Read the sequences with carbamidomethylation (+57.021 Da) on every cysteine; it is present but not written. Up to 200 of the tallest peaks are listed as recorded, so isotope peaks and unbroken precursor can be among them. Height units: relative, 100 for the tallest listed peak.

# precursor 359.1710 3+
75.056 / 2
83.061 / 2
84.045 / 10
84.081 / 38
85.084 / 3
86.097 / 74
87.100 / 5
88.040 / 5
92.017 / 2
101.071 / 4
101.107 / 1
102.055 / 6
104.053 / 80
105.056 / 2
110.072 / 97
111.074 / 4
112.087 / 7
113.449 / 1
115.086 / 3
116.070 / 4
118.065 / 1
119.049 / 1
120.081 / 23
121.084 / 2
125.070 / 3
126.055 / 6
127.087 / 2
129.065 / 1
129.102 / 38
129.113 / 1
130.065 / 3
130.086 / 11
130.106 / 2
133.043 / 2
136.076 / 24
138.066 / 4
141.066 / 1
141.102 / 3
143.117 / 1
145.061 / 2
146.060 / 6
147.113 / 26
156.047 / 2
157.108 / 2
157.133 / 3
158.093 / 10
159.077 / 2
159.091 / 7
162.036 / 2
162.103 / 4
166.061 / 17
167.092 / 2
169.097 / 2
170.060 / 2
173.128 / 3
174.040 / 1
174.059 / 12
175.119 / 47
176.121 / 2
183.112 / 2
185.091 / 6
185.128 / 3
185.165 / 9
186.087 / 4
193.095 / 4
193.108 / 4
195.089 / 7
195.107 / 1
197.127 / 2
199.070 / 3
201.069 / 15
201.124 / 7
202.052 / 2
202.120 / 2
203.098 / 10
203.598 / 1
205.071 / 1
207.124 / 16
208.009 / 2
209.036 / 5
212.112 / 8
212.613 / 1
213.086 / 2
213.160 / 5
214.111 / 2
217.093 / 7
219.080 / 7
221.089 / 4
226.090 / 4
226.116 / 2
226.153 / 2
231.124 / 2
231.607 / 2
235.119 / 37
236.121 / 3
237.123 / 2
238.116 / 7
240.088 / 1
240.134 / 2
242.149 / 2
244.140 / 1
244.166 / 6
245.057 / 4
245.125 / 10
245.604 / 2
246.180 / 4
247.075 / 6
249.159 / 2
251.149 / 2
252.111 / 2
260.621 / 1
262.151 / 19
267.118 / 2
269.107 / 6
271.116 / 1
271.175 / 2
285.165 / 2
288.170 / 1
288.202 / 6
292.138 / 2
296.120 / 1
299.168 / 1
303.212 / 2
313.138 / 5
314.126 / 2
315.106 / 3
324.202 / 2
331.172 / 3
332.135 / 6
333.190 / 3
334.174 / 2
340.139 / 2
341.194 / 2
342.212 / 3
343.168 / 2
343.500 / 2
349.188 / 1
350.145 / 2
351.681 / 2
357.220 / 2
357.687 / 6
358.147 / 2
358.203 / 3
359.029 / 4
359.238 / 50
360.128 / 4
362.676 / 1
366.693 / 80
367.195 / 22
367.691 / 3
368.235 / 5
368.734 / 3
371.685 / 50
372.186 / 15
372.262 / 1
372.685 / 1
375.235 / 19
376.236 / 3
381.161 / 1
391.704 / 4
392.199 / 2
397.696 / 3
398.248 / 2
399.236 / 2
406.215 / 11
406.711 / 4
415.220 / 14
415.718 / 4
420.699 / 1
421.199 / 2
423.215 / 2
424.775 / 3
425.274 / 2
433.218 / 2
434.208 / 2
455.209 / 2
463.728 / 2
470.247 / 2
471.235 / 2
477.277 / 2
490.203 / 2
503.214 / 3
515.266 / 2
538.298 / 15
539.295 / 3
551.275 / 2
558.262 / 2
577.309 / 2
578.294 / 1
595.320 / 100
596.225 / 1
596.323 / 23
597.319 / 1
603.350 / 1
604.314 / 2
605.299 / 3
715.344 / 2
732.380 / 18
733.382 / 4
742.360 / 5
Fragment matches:
- 175.119: y1
- 262.151: y2
- 375.235: y3
- 538.298: y4
- 595.320: y5
- 732.380: y6
- 366.693: y6^2
- 415.220: y7^2
- 247.075: b2
- 157.108: y1-H2O
- 158.093: y1-NH3
- 244.140: y2-H2O
- 245.125: y2-NH3
- 357.220: y3-H2O
- 577.309: y5-H2O
- 578.294: y5-NH3
- 406.215: y7-H2O^2
- 406.711: y7-NH3^2
- 463.728: y8-H2O^2
- 219.080: a2
- 167.092: int(HG-CO)
- 173.128: int(IS-CO)
- 183.112: int(IS-H2O)
- 185.091: int(DP-CO)
- 195.089: int(HG)
- 201.124: int(IS)
- 207.124: int(PH-CO)
- 213.086: int(DP)
- 235.119: int(PH)
- 292.138: int(PHG)
- 334.174: int(GYI)
- 350.145: int(DPH)
- 471.235: int(HGYI)
- 86.097: L/I immonium
- 88.040: D immonium
- 104.053: M immonium
- 110.072: H immonium
- 112.087: R-NH3 immonium
- 129.113: R immonium
- 136.076: Y immonium
- 87.100: L/I immonium 13C
- 105.056: M immonium 13C
- 111.074: H immonium 13C
- 176.121: y1 13C
- 236.121: int(PH) 13C
- 367.195: y6^2 13C
- 376.236: y3 13C
- 415.718: y7^2 13C
- 596.323: y5 13C
- 733.382: y6 13C
Best match: MDPHGYISR, almost certain
Elemental formula: C46H70N14O14S
Taxon: Trichuris suis
Precursor neutral mass: 1074.491 Da
Order not shown by the fragments: M1-D2

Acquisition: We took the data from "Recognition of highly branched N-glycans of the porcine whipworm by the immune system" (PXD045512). The specimen is from Trichuris suis. The study characterises N-glycans of the porcine whipworm Trichuris suis and tests their recognition by lectins, C-reactive protein and infected pig sera using a natural glycan microarray. The deposited LC-MS/MS run is a proteomic identification of a selected SDS-PAGE gel band from worm material. The peptides come from proteins digested with trypsin. The peptides were measured on Q Exactive.